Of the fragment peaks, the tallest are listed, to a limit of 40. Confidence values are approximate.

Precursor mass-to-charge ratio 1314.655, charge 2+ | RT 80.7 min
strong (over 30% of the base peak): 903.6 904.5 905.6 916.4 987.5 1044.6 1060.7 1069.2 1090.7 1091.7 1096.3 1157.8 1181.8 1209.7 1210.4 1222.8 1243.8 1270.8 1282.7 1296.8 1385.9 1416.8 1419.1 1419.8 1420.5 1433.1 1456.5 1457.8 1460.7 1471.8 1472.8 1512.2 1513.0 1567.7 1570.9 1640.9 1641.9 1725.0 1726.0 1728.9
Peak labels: [(916.4, "y8"), (987.5, "y9"), (1157.8, "y11"), (1385.9, "y13"), (1456.5, "y14"), (1640.9, "y16"), (1069.2, "y21++"), (1471.8, "b15"), (1570.9, "b16"), (1243.8, "b13 or y24++"), (1472.8, "b15 13C")]
Best candidate: AAGYEPGKDVALALDVAASEFYADGK (prob. 0.90)
Formula: C118H178N28O40
Calculated monoisotopic mass: 2627.2755 Da
Matched intensity: 26%
Bonds covered: 8 of 25
From protein: Enolase (eno, U1F899)
Position in protein: 228-253
Residues the ladder does not order: A1-E5, P6-V10, A11-L12, L14-D15, S19-K26

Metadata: Species sampled: Cutibacterium granulosum DSM 20700. Digestion enzyme: trypsin. Instrument and fragmentation method: Orbitrap Fusion Lumos, CID. Fragment m/z values are accurate only to about 0.5.